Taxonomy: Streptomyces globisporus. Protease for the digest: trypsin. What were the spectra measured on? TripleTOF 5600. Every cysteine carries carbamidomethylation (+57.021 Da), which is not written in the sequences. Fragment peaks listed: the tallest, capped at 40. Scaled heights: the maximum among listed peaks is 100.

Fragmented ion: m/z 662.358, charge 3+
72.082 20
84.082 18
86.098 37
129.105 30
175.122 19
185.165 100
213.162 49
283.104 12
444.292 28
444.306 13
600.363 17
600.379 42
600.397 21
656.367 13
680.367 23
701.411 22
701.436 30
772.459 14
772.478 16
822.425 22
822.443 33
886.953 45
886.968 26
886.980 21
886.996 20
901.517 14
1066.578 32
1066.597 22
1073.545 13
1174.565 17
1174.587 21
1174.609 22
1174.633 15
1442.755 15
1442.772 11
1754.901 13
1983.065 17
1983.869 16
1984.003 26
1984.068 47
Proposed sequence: VLEGNLGKTGDEATGVAVVR 99%
Elemental formula: C84H145N25O30
Theoretical neutral mass: 1984.0589 Da
Intensity explained: 54%
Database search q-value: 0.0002
Fragment annotation:
mz,ion
72.082,imm. V
84.082,imm. K-NH3
86.098,imm. L/I
175.122,y1
185.165,a2
213.162,b2
444.292,y4
600.379,y6
656.367,p-H2O³⁺
680.367,y14²⁺
701.436,y7
772.459,y8
822.443,y17²⁺
886.953,y18²⁺
901.517,y9
1073.545,y11
1174.609,y12
1754.901,y18-H2O